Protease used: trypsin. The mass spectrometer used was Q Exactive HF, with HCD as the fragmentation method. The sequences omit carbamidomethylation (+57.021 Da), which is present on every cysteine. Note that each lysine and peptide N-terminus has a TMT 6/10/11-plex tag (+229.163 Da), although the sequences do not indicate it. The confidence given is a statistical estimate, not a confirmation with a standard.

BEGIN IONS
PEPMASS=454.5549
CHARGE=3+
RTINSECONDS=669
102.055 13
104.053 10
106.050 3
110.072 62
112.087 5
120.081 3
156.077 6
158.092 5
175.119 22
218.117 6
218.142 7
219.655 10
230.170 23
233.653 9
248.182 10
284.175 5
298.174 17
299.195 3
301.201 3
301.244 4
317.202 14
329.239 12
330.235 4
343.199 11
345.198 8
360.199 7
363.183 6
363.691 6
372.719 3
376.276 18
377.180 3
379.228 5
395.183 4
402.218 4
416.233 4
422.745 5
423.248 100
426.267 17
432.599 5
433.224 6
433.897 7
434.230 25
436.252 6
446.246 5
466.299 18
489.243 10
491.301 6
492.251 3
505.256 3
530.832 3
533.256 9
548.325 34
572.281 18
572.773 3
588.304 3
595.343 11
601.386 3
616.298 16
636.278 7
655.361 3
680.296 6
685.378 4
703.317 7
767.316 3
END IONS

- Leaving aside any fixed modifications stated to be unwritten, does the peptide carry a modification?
  Yes. To report: oxidation on M5.

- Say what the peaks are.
  - y1 +R, 175.119
- y3 +AN, 360.199
- y4 +E, 489.243
- y5 +M[+15.9949], 636.278
- y6 +M, 767.316
- b1 +V, 329.239
- b2 +H, 466.299
- b2^2, 233.653
- b3 +E, 595.343
- b3^2, 298.174
- b4^2 +M, 363.691
- y1-NH3, 158.092
- y5-CH4SO, 572.281
- y6-CH4SO, 703.317
- a1, 301.244
- parent-CH4SO^3, 433.224
- immonium E, 102.055
- immonium M, 104.053
- immonium H, 110.072
- immonium R-NH3, 112.087
- tag ion, 230.170

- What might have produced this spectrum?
  VHEMM[+15.9949]EANR
Chance of being right: 0.98